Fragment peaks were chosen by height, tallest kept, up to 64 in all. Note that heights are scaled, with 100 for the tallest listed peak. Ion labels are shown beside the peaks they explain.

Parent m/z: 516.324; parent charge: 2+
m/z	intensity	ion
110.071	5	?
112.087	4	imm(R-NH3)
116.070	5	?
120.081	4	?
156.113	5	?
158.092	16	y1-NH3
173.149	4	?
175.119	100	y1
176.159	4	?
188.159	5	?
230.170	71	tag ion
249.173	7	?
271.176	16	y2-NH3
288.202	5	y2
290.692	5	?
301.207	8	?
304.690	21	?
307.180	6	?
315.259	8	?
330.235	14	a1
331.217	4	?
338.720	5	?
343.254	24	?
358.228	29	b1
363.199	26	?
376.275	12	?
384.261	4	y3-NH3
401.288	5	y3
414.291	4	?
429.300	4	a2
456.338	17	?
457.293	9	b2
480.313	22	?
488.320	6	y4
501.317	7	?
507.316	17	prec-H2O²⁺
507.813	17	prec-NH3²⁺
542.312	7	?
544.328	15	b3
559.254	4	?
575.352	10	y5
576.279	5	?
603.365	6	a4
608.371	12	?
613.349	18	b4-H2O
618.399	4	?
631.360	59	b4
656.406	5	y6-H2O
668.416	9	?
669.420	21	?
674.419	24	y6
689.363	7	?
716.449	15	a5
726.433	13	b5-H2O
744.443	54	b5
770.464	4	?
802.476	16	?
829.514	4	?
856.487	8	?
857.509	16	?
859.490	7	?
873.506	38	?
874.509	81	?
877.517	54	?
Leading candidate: (tmt)-QVSSLIR - low / (tmt)-QVSSLLR - low
The I/L forms fit the peaks equally well.
Neutral mass: 1030.633 Da

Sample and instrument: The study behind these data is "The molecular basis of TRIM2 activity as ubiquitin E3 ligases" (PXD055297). Species listed for the study: Homo sapiens and Mus musculus. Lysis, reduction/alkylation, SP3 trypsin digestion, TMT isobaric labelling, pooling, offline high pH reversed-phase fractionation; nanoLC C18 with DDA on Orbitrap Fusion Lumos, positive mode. Sample details: method: TMT isobaric labelling, high pH reversed-phase fractionation, nanoLC-MS/MS DDA; fraction: fraction 11. Protein cleavage by trypsin. Spectra were acquired by HCD fragmentation.